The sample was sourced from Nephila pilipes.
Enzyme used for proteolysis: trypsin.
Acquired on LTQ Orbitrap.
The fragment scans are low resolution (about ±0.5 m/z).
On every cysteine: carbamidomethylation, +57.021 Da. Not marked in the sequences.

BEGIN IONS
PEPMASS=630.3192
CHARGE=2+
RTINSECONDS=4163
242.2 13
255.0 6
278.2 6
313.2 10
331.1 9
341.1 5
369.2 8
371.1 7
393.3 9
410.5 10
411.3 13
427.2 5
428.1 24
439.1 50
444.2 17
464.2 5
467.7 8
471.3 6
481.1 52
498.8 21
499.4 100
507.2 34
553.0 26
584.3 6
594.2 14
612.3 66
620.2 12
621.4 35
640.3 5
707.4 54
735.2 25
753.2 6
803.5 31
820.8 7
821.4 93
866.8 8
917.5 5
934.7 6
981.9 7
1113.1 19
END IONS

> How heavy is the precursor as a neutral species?
With 1.00728 as the proton mass, (m/z − 1.00728) × 2 = 1258.624 Da.

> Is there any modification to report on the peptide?
Yes. Mods: cyclisation to pyroglutamate on the N-terminus.

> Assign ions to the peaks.
* 278.2 = y2
* 393.3 = y3
* 411.3 = a4 or y7 2+
* 439.1 = b4
* 467.7 = y8 2+
* 507.2 = y4
* 553.0 = b5
* 620.2 = y5
* 621.4 = prec-H2O 2+
* 640.3 = b6
* 707.4 = y6
* 735.2 = b7-H2O
* 753.2 = b7
* 821.4 = y7
* 917.5 = y8-NH3
* 934.7 = y8

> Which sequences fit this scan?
{"(pyro)-QTLINSINDMK": "confident, 99%"}

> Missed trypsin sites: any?
No.

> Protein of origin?
Major ampullate spidroin 3B variant 1 (MaSp3B1, A0A8X6QY90), residues 65 to 75.

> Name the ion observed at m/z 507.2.
It is y4 at m/z 507.2: the last 4 residues (NDMK), charge 1+.

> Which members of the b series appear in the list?
b4, b5, b6 and b7.